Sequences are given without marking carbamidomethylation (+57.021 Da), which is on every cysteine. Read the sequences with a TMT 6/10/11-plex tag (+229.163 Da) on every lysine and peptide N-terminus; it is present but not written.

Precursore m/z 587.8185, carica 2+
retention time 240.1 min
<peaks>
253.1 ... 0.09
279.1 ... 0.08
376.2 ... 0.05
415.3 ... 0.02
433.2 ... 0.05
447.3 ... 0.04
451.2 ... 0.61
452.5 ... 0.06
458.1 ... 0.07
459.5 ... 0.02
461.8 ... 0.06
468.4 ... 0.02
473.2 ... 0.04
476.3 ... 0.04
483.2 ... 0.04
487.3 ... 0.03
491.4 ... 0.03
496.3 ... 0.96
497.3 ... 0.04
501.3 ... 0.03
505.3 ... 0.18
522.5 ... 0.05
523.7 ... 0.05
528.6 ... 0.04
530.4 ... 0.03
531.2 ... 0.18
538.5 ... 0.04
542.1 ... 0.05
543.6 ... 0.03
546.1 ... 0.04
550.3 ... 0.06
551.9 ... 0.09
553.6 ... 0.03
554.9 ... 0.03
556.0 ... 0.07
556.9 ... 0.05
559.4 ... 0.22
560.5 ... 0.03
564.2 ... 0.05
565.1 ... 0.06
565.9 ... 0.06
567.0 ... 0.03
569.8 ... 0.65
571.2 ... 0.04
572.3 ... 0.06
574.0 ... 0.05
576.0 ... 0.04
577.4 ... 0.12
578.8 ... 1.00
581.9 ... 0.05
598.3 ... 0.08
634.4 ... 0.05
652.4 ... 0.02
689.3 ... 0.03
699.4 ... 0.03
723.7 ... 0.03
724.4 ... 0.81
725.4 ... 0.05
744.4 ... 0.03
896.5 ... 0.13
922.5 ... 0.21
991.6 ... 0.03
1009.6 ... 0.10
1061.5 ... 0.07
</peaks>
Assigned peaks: 253.1 [y2+ +SF], 451.2 [y4+ +PT], 598.3 [y5+ +F], 699.4 [y6+ +T], 476.3 [b2+ +FV], 577.4 [b3+ +T], 724.4 [b4+ +F], 922.5 [b6+ +PT], 1009.6 [b7+ +S], 433.2 [y4-H2O+], 559.4 [b3-H2O+], 991.6 [b7-H2O+], 578.8 [prec-H2O++], 560.5 [b3-H2O+ isotope], 725.4 [b4+ isotope]
Leading candidate: FVTFPTSF
Assignment confidence: 99%
Modifications: only the fixed ones
Explained intensity: 46%
Bonds covered: 5 of 7
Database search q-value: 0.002
Neutral mass: 1173.622 Da

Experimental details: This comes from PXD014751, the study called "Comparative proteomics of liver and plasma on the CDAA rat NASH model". The sample was taken from Rattus norvegicus. The peptides come from proteins digested with trypsin. Mass spectrometer Orbitrap Fusion Lumos, fragmentation CID. Fragments were measured at unit resolution, so match them within 0.5 m/z.